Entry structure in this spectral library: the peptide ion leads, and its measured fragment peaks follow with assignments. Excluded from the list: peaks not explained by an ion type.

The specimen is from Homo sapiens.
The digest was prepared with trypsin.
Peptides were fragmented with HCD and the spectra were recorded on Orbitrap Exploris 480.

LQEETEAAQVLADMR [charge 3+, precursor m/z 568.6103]
158.092 [12] y1-17, 175.119 [27] y1, 242.149 [17] b2, 306.157 [100] y2, 371.186 [8] b3
421.186 [13] y3, 492.216 [37] y4, 605.304 [75] y5, 704.372 [43] y6, 730.318 [18] b6
801.360 [17] b7, 815.407 [8] y7-17, 832.432 [20] y7, 872.383 [9] b8, 903.460 [9] y8
Certainty: 0.99

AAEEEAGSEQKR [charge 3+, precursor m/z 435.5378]
112.086 [11] imm(R-17), 115.086 [100] a2, 129.065 [11] internal-AG, 143.081 [63] b2, 158.091 [8] y1-17
173.091 [29] internal-AE-28, 175.118 [63] y1, 183.075 [8] internal-AE-18, 201.086 [33] internal-AE, 217.081 [8] internal-SE
231.096 [25] internal-EE-28, 241.080 [33] internal-EE-18, 259.090 [23] internal-EE, 303.212 [7] y2, 324.175 [8] y5^2
352.686 [35] y6^2, 388.203 [36] y7^2, 431.267 [19] y3, 443.720 [35] y8-18^2, 452.724 [14] y8^2
508.239 [22] y9-18^2, 517.246 [12] y9^2, 560.312 [11] y4, 572.763 [31] y10-18^2, 581.767 [12] y10^2
647.345 [29] y5, 704.364 [70] y6, 775.401 [60] y7, 904.443 [23] y8, 1033.482 [10] y9
Certainty: 0.99

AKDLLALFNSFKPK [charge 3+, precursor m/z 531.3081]
120.080 [100] imm(F), 129.101 [77] y1-18, 130.086 [5] y1-17, 147.112 [13] y1, 183.112 [6] b2-17
200.138 [5] b2, 226.154 [7] y2-18, 244.164 [20] y2, 315.164 [7] b3, 342.201 [7] internal-DLL
349.150 [6] internal-FNS, 372.260 [5] y3, 413.236 [9] internal-DLLA, 428.248 [6] b4, 541.333 [8] b5
606.363 [12] y5, 612.367 [15] b6, 703.378 [5] y6-17, 720.401 [17] y6, 725.460 [9] b7
850.437 [9] y7-17, 867.475 [11] y7, 980.546 [5] y8, 1051.593 [4] y9
Certainty: 0.99